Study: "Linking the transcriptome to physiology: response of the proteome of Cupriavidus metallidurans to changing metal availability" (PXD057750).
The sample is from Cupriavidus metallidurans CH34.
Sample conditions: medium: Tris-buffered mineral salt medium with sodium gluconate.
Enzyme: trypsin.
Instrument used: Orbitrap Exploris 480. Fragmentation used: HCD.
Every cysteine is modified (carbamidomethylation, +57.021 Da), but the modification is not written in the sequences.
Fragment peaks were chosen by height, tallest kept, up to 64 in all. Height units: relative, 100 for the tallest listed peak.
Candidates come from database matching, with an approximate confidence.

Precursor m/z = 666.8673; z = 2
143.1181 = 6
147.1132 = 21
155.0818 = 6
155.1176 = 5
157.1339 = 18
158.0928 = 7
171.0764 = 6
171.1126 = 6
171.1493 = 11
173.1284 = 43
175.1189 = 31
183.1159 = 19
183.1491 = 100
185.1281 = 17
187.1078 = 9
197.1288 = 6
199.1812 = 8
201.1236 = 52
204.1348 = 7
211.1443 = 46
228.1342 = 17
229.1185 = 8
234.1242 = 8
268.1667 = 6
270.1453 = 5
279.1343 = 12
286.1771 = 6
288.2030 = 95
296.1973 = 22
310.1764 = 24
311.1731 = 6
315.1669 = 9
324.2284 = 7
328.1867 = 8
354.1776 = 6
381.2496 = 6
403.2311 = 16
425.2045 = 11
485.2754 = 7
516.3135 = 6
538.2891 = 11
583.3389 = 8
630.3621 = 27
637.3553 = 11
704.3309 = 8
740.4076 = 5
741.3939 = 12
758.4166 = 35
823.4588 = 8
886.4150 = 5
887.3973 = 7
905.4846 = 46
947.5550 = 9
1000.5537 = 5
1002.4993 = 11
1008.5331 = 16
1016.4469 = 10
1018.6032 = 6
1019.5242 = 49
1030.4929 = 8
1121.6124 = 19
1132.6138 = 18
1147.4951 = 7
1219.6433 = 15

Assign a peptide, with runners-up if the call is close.
LSLNFQNIDIR [very strong]

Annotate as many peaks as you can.
mz,ion
175.1189,y1
288.2030,y2
403.2311,y3
516.3135,y4
630.3621,y5
758.4166,y6
905.4846,y7
1019.5242,y8
1132.6138,y9
1219.6433,y10
201.1236,b2
158.0928,y1-NH3
740.4076,y6-H2O
741.3939,y6-NH3
1002.4993,y8-NH3
183.1159,b2-H2O
296.1973,b3-H2O
173.1284,a2
228.1342,int(LN)
229.1185,int(ID)
315.1669,int(SLN)

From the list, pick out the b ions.
b2.

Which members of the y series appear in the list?
y1, y2, y3, y4, y5, y6, y7, y8, y9 and y10.